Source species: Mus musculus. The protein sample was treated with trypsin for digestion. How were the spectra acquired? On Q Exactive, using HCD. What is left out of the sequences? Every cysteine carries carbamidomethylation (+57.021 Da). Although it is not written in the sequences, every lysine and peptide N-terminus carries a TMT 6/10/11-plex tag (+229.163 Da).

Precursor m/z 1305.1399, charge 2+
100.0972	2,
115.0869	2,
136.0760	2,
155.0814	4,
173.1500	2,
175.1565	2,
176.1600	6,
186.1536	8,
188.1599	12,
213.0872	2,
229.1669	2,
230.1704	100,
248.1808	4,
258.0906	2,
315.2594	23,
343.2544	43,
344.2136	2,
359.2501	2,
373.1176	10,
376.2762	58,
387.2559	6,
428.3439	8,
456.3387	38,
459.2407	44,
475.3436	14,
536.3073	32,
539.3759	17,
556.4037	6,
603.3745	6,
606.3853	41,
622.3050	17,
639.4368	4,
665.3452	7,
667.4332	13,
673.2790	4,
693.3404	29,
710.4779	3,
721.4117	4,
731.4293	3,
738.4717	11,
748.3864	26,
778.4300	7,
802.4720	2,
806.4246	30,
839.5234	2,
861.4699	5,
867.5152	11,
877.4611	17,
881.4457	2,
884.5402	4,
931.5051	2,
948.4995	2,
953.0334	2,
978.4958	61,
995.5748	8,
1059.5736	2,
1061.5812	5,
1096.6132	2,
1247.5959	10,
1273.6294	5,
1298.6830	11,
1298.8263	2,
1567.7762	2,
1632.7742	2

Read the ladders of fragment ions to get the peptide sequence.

A neutral mass of 2608.265 Da follows from the precursor at m/z 1305.1399 with charge 2+.

y ladder, read from the C-terminal end, beginning with water plus a proton (19.018):
y1 376.2762: +357.2584 = K(+229.16)
y2 475.3436: +99.0674 = V
y3 606.3853: +131.0417 = M
y4 721.4117: +115.0264 = D
y5 881.4457: +160.0340 = C(+57.02)
y6 978.4958: +97.0501 = P
y 1247.5959: +269.1001 = an unresolved gap
Delta (MH+ - last y): 1361.68 = an unresolved gap

We read the b series from the N-terminus, starting from a proton (1.007):
b1 343.2544: +342.2471 = L/I with the terminal +229.16
b2 456.3387: +113.0843 = L/I
b3 603.3745: +147.0358 = M(+15.99)
b4 731.4293: +128.0548 = Q
b5 802.4720: +71.0427 = A
b6 931.5051: +129.0331 = E
b7 1059.5736: +128.0685 = Q

The complement of y 1247.5959 lies 303.11 from b 1059.5736: an unresolved gap

What the steps support is LLM(+15.99)QAEQ[303.11][269.1001]PCDMVK; they leave the rest open. Read L as L or I.

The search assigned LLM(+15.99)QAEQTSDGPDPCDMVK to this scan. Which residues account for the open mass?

303.11 Da is TSD, whose residues add up to 303.107.
269.1001 Da is GPD, whose residues add up to 269.101.
Total: 2608.259 Da calculated, 2608.265 Da from the precursor.

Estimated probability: 99%
Matched peaks:
230.1704	cleaved tag
315.2594	a1
343.2544	b1
359.2501	y1-17
373.1176	int(DPC)
376.2762	y1
428.3439	a2
456.3387	b2
475.3436	y2
539.3759	b3-64
603.3745	b3
606.3853	y3
667.4332	b4-64
721.4117	y4
731.4293	b4
738.4717	b5-64
802.4720	b5
867.5152	b6-64
881.4457	y5
931.5051	b6
978.4958	y6
995.5748	b7-64
1059.5736	b7
1247.5959	y9
1298.6830	b10-64
1567.7762	b13-64